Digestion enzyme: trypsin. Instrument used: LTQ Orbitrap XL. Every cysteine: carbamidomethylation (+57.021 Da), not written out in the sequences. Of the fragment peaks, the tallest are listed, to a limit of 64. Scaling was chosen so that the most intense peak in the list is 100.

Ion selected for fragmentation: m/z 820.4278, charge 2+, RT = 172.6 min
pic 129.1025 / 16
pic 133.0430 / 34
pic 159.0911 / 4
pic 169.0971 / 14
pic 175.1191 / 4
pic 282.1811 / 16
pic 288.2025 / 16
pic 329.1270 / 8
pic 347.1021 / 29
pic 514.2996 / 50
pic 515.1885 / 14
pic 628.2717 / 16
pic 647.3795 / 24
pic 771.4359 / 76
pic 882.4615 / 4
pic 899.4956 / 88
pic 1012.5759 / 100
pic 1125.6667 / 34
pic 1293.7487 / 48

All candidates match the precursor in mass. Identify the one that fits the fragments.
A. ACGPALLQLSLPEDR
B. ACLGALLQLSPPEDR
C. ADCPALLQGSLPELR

Answer C: ADCPALLQGSLPELR. b and y ions that find a matching peak: 1 for A, 1 for B and 12 for C.

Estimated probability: 99%
Annotated peaks: 133.0430: immonium C(cam); 169.0971: internal PA; 175.1191: y1; 282.1811: internal PAL; 288.2025: y2; 329.1270: internal CPA; 347.1021: b3; 514.2996: y4; 515.1885: b5; 628.2717: b6; 647.3795: y12(2+); 771.4359: y7; 882.4615: y8-NH3; 899.4956: y8; 1012.5759: y9; 1125.6667: y10; 1293.7487: y12